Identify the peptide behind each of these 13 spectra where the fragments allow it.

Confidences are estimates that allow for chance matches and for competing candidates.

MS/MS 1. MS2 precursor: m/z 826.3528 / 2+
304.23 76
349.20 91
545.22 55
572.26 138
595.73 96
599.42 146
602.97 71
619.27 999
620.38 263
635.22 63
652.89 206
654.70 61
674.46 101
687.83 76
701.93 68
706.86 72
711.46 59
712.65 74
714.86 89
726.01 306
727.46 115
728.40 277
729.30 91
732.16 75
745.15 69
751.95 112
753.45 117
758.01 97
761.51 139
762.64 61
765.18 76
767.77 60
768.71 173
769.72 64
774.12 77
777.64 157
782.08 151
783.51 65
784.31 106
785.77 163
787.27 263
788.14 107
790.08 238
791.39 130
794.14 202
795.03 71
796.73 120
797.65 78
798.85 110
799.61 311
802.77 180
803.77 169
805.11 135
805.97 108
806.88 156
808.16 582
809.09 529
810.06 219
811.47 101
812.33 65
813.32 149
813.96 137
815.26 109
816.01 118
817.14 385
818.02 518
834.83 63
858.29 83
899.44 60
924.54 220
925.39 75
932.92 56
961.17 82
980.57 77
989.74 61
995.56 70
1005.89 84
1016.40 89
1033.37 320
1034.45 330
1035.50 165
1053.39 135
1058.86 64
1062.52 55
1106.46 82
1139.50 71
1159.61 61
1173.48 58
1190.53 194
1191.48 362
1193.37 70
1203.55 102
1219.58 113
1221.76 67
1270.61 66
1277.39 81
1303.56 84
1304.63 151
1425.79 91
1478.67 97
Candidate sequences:
1. NSFLHESW[Dioxidation]GEEER, strong, 85%
Precursor mass error: +0.0 ppm | Intensity explained: 28% | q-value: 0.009
Peaks accounted for: 304.23 = y2, 619.27 = y5, 924.54 = y7, 1053.39 = y8, 1190.53 = y9, 1303.56 = y10, 726.01 = y11 2+, 349.20 = b3, 599.42 = b5, 728.40 = b6, 1033.37 = b8, 1219.58 = b10, 545.22 = y4-NH3, 1173.48 = y9-NH3, 711.46 = b6-NH3, 1016.40 = b8-NH3, 1062.52 = a9, 817.14 = prec-H2O 2+, 620.38 = y5 M+1, 729.30 = b6 M+1, 925.39 = y7 M+1

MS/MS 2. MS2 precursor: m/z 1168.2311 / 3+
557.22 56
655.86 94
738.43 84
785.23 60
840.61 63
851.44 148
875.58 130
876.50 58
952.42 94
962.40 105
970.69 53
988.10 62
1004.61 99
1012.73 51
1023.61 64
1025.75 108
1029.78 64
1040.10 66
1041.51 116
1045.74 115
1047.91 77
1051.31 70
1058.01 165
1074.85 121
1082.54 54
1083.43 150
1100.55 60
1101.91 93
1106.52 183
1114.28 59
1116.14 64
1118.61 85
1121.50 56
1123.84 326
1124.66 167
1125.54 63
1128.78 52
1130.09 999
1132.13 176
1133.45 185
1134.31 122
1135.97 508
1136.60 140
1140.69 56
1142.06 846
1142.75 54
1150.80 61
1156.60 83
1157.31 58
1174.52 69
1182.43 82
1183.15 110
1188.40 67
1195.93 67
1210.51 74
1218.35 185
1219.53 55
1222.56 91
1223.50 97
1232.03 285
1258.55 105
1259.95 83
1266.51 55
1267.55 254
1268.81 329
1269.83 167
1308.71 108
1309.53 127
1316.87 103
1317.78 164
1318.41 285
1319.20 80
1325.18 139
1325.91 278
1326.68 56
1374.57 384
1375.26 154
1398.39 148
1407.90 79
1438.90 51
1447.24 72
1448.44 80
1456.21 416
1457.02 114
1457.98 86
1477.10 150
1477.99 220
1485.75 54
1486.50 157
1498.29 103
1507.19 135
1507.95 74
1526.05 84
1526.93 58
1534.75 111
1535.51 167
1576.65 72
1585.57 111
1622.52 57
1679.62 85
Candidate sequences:
1. GEFTGTYITAVTATS[Phospho]NEIKESPLHGTQNTINK, moderate, 70%
2. GEFTGTYITAVTATSNEIKES[Phospho]PLHGTQNTINK, very weak, 10%
3. GEFTGTYITAVTAT[Phospho]SNEIKESPLHGTQNTINK, very weak, 5%
The peaks do not settle the modification site.
Peaks accounted for under the best match: 875.58 = y8, 1222.56 = y11, 1309.53 = y12, 1438.90 = y13, 840.61 = y15 2+, 962.40 = y17 2+, 1045.74 = y18 2+, 1232.03 = y22 2+, 1267.55 = y23 2+, 1317.78 = y24 2+, 1374.57 = y25 2+, 1456.21 = y26 2+, 1534.75 = y28 2+, 1585.57 = y29 2+, 1106.52 = y30 3+, 1041.51 = b10, 1082.54 = y20-H3PO4 2+, 1218.35 = y23-H3PO4 2+, 1268.81 = y24-H3PO4 2+, 1325.18 = y25-H3PO4 2+, 1485.75 = y28-H3PO4 2+, 851.44 = b8-H2O, 952.42 = b9-H2O, 1182.43 = y21 2+ or y22-H3PO4 2+, 1135.97 = prec-H3PO4 3+, 876.50 = y8 M+1

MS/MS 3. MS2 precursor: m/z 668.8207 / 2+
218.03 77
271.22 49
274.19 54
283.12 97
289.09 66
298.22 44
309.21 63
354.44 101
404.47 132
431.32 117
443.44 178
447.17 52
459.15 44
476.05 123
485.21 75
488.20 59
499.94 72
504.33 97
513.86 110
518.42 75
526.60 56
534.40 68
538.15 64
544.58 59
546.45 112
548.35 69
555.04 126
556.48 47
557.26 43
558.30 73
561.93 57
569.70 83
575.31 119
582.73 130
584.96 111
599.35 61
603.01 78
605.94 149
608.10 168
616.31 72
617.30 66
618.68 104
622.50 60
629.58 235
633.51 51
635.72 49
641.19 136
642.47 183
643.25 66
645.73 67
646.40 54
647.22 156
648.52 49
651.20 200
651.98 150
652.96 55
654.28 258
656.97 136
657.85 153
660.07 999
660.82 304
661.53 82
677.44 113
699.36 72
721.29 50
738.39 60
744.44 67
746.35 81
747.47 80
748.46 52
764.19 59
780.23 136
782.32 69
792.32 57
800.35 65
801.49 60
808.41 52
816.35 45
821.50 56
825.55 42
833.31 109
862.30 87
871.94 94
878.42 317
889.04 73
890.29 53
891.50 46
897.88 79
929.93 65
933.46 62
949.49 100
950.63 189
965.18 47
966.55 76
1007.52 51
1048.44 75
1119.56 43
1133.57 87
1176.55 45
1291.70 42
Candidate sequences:
1. GGC[Propionamide]VAMATGNSLGK, moderate, 70%
Peaks accounted for: 404.47 = y4, 518.42 = y5, 575.31 = y6, 878.42 = y9, 949.49 = y10, 1048.44 = y11, 289.09 = b3, 459.15 = b5, 933.46 = b10, 1133.57 = b12, 558.30 = y6-NH3, 271.22 = b3-H2O, 744.44 = b8-H2O, 660.07 = prec-H2O 2+

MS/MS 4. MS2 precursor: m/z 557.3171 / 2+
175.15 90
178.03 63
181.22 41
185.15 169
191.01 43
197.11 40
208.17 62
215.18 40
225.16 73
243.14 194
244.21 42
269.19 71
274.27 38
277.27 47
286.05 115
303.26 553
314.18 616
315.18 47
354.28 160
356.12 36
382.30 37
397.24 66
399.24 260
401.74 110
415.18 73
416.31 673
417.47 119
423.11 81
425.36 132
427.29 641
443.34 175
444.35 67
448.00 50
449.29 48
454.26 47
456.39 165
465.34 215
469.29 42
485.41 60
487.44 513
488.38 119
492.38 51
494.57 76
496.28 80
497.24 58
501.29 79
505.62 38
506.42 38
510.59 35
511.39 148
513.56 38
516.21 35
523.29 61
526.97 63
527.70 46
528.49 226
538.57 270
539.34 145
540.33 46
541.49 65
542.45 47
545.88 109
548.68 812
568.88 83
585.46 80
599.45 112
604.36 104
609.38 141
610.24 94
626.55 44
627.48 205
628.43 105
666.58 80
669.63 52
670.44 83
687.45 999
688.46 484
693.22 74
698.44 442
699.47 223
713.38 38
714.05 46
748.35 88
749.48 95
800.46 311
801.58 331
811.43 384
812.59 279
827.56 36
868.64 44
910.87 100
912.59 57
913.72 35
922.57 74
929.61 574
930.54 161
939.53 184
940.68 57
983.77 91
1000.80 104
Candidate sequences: no reliable match

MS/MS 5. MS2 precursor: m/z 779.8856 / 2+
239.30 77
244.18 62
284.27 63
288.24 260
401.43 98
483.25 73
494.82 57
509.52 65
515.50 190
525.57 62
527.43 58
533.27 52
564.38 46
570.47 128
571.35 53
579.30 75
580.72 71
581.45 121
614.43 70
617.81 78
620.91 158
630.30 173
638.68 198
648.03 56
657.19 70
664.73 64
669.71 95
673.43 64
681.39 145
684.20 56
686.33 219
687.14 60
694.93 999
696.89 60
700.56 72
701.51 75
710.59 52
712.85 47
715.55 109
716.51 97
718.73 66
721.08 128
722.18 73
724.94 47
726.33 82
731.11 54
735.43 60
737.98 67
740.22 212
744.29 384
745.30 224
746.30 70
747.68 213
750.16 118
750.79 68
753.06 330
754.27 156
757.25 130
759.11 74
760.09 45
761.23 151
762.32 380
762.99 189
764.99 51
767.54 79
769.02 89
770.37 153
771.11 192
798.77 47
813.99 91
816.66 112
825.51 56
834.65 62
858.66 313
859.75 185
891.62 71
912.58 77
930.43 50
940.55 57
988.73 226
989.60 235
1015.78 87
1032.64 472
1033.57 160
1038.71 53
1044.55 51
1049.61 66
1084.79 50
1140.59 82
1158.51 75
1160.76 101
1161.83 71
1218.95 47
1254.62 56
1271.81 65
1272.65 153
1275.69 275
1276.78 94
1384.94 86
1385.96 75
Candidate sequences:
1. AVIDQC[Propionamide]NNDNILR, moderate, 75%
Peaks accounted for: 288.24 = y2, 401.43 = y3, 515.50 = y4, 630.30 = y5, 744.29 = y6, 858.66 = y7, 1032.64 = y8, 1160.76 = y9, 1275.69 = y10, 638.68 = y10 2+, 694.93 = y11 2+, 284.27 = b3, 527.43 = b5, 701.51 = b6, 1044.55 = b9, 1158.51 = b10, 1271.81 = b11, 1384.94 = b12, 509.52 = b5-H2O, 912.58 = b8-NH3, 1140.59 = b10-H2O, 1254.62 = b11-NH3, 673.43 = a6, 771.11 = prec-H2O 2+, 745.30 = y6 M+1, 859.75 = y7 M+1, 1033.57 = y8 M+1, 1161.83 = y9 M+1, 1276.78 = y10 M+1, 1385.96 = b12 M+1

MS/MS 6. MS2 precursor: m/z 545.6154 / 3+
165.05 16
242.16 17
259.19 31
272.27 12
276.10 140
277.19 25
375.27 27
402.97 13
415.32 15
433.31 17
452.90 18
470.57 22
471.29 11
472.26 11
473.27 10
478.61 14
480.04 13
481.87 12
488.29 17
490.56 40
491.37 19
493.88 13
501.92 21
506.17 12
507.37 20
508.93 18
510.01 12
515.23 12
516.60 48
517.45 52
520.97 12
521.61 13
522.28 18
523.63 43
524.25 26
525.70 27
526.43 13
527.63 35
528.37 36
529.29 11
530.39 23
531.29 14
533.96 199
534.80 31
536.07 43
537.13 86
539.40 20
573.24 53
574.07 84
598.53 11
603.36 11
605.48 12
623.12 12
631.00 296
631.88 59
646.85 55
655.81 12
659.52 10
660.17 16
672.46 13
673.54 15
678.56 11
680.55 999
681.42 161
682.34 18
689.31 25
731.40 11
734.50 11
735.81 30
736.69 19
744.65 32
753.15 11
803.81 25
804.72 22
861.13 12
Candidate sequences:
1. FQVDLQC[Propionamide]GSSVKPR, moderate, 70%
Peaks accounted for: 631.00 = y11 2+, 680.55 = y12 2+, 744.65 = y13 2+, 276.10 = b2, 375.27 = b3, 259.19 = b2-NH3

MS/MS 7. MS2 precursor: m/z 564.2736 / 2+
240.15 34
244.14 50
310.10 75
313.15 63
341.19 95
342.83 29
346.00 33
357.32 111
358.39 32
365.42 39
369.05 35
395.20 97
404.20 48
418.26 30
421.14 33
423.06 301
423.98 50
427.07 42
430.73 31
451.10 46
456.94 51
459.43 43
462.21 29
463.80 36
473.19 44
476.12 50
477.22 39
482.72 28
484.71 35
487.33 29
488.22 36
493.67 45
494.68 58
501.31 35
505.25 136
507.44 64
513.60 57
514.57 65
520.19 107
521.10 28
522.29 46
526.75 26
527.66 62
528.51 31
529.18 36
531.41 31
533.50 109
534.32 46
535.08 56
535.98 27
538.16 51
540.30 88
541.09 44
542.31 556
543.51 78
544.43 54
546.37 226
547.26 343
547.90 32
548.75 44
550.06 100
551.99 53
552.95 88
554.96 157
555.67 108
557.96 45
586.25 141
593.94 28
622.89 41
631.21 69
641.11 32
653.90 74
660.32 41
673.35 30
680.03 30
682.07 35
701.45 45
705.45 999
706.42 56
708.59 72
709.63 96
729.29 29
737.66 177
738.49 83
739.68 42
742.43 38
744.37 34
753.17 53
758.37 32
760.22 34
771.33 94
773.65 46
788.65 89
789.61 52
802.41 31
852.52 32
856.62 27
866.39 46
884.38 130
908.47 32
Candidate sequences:
1. ASC[Trioxidation]LYGQLPK, strong, 85%
Precursor mass error: -0.2 ppm | Intensity explained: 35% | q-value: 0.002
Peaks accounted for: 244.14 = y2, 357.32 = y3, 542.31 = y5, 705.45 = y6, 310.10 = b3, 423.06 = b4, 586.25 = b5, 771.33 = b7, 884.38 = b8, 866.39 = b8-H2O, 395.20 = a4, 358.39 = y3 M+1, 423.98 = b4 M+1, 706.42 = y6 M+1

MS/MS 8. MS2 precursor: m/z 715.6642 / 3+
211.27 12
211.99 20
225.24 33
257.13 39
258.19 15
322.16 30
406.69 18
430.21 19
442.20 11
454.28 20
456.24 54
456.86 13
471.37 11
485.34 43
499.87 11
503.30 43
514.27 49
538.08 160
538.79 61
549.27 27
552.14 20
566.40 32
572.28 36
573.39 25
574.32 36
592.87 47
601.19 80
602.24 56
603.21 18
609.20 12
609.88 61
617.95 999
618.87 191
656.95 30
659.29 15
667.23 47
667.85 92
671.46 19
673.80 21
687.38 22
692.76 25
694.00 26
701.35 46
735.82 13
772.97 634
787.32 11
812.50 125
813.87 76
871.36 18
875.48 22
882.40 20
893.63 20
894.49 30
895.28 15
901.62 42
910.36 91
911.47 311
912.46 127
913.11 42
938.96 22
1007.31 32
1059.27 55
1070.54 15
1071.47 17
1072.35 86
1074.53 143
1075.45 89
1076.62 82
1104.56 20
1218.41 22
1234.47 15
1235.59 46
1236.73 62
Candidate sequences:
1. SQQQEPLVC[Carbamidomethyl]PNYQ[Deamidated]SYFR, very weak, 25%
2. SQQQ[Deamidated]EPLVC[Carbamidomethyl]PNYQSYFR, very weak, 10%
The peaks do not settle the modification site.
Peaks accounted for under the best match: 322.16 = y2, 485.34 = y3, 572.28 = y4, 701.35 = y5, 538.08 = y8 2+, 1235.59 = y9, 617.95 = y9 2+, 667.85 = y10 2+, 772.97 = y12 2+, 901.62 = y14 2+, 601.19 = b5, 910.36 = b8

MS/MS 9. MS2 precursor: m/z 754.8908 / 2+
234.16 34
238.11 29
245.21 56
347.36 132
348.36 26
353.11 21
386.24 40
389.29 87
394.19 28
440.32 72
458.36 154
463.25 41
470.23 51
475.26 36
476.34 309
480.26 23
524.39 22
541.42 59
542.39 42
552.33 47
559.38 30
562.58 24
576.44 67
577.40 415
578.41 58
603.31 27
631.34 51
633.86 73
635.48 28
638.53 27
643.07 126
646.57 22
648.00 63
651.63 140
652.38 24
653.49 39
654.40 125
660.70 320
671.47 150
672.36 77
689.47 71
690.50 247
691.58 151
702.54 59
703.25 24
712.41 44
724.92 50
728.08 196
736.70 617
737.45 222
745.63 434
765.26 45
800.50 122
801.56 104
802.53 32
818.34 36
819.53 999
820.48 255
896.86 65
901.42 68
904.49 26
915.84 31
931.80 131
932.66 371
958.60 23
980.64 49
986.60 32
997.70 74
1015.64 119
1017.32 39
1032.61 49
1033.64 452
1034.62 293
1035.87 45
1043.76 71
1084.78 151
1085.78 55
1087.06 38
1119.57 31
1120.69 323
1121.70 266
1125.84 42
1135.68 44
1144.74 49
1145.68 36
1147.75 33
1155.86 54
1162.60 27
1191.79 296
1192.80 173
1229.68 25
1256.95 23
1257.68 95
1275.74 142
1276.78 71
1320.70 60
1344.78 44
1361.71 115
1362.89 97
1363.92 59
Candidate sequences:
1. STQASTLELTEISK as its M+1 isotope, weak, 40%
Peaks accounted for: 234.16 = y2, 347.36 = y3, 476.34 = y4, 577.40 = y5, 690.50 = y6, 819.53 = y7, 932.66 = y8, 1033.64 = y9, 1120.69 = y10, 1191.79 = y11, 660.70 = y12 2+, 475.26 = b5, 576.44 = b6, 689.47 = b7, 1032.61 = b10, 1361.71 = b13, 651.63 = y12-H2O 2+, 671.47 = b7-H2O, 800.50 = b8-H2O, 1257.68 = b12-NH3, 1344.78 = b13-NH3, 458.36 = y4-H2O or b5-NH3, 1015.64 = y9-H2O or b10-NH3, 745.63 = prec-H2O 2+, 578.41 = y5 M+1, 820.48 = y7 M+1, 1034.62 = y9 M+1, 1121.70 = y10 M+1, 1192.80 = y11 M+1, 1362.89 = b13 M+1

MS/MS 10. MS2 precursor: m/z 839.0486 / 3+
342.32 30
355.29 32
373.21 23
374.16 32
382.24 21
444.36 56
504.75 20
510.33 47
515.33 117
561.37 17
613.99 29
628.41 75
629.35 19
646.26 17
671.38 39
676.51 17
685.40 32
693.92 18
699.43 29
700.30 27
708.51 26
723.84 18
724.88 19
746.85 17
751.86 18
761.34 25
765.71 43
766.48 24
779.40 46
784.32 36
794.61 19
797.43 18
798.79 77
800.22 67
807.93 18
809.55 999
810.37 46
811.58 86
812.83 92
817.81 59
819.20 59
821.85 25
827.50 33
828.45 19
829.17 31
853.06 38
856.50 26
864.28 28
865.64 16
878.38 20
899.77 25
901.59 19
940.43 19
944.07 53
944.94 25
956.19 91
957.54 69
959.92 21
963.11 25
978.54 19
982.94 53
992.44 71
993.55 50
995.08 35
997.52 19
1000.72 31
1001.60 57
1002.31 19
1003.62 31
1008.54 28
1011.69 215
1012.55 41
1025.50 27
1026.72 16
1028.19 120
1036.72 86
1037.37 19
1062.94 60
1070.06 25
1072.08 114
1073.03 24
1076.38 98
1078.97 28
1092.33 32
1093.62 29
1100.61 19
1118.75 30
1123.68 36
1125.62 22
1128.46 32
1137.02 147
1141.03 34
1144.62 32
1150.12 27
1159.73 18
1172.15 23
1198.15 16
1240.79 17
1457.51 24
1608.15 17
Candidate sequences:
1. KAAAPAPEEE[Methyl]M[Oxidation]DEC[Carbamidomethyl]EQALAAEPK, very weak, 20%
2. KAAAPAPEEEM[Oxidation]D[Methyl]EC[Carbamidomethyl]EQALAAEPK, very weak, 15%
3. KAAAPAPEE[Methyl]EM[Oxidation]DEC[Carbamidomethyl]EQALAAEPK, very weak, 15%
4. KAAAPAPE[Methyl]EEM[Oxidation]DEC[Carbamidomethyl]EQALAAEPK, very weak, 15%
The peaks do not settle the modification site.
Peaks accounted for under the best match: 373.21 = y3, 444.36 = y4, 515.33 = y5, 628.41 = y6, 699.43 = y7, 827.50 = y8, 1003.62 = y17 2+, 342.32 = b4, 510.33 = b6, 1008.54 = b10, 1036.72 = b19 2+, 1072.08 = b20 2+, 355.29 = y3-H2O, 809.55 = y8-H2O, 1028.19 = b19-NH3 2+, 629.35 = y6 M+1, 810.37 = y8-H2O M+1, 828.45 = y8 M+1

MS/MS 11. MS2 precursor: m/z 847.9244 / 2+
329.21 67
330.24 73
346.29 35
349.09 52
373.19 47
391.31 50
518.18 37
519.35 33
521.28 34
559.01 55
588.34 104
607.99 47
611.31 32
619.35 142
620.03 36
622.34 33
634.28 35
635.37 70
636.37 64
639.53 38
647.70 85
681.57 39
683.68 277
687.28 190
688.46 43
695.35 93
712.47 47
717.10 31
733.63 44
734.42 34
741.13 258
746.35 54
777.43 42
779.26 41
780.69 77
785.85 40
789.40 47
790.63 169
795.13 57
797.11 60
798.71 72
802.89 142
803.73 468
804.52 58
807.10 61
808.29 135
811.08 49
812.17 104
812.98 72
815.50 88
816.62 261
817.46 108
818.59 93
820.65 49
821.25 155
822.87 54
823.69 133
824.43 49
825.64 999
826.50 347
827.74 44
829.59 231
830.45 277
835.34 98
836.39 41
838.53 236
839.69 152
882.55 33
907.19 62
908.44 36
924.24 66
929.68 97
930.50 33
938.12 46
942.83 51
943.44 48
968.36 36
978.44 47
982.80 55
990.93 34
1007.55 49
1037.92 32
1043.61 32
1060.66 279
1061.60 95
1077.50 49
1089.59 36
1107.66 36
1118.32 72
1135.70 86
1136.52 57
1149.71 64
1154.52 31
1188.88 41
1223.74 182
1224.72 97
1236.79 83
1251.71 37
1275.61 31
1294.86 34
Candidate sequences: no peptide assigned

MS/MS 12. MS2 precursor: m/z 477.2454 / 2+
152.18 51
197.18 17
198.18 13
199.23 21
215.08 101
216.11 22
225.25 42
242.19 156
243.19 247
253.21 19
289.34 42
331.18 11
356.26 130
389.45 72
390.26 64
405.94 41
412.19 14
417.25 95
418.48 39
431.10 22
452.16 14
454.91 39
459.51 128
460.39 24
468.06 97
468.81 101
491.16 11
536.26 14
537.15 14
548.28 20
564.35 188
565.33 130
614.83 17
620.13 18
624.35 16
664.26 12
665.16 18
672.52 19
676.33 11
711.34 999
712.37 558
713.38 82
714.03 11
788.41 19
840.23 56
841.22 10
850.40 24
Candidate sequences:
1. LQ[Deamidated]FFQNR, weak, 55%
2. LQFFQ[Deamidated]NR, very weak, 35%
3. LQFFQN[Deamidated]R, very weak, 5%
The peaks do not settle the modification site.
Peaks accounted for under the best match: 289.34 = y2, 417.25 = y3, 564.35 = y4, 711.34 = y5, 356.26 = y5 2+, 243.19 = b2, 390.26 = b3, 225.25 = b2-H2O, 215.08 = a2, 468.06 = prec-H2O 2+, 712.37 = y5 M+1

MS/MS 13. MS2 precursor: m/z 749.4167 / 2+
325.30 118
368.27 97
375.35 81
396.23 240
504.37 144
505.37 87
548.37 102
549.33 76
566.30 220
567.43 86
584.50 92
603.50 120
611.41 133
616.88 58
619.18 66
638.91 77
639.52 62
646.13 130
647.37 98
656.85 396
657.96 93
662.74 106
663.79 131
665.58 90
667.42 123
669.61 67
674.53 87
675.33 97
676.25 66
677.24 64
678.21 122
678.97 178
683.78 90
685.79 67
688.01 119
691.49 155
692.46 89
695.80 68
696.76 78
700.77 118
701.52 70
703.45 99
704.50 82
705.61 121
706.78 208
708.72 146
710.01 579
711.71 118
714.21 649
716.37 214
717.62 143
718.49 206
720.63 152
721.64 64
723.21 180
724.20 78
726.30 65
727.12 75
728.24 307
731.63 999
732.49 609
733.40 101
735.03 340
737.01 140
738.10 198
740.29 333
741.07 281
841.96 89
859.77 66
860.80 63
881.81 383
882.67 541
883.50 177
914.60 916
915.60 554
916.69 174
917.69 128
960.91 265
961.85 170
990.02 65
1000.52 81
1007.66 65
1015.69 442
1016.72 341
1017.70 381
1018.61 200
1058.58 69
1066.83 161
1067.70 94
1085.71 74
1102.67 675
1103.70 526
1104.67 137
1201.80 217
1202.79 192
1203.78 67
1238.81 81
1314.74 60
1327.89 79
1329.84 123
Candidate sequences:
1. APQVSTPTLVE[Methyl]VSR, weak, 45%
2. APQVSTPTLVEVSR[Methyl], weak, 40%
The peaks do not settle the modification site.
Peaks accounted for under the best match: 504.37 = y4, 603.50 = y5, 716.37 = y6, 914.60 = y8, 1015.69 = y9, 1102.67 = y10, 1201.80 = y11, 1329.84 = y12, 665.58 = y12 2+, 714.21 = y13 2+, 396.23 = b4, 584.50 = b6, 1085.71 = y10-NH3, 566.30 = b6-H2O, 368.27 = a4, 740.29 = prec-H2O 2+, 915.60 = y8 M+1, 1016.72 = y9 M+1, 1103.70 = y10 M+1, 1202.79 = y11 M+1

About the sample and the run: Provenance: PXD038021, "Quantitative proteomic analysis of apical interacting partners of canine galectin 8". Sample species: Canis lupus familiaris. Sample details: treatment: GST-galectin 8 pull-down; extract: apical biotinylation and two-step affinity purification. The proteins had been digested by trypsin. How were the spectra acquired? On LTQ Orbitrap Elite, using CID. Fragments were measured at unit resolution, so match them within 0.5 m/z.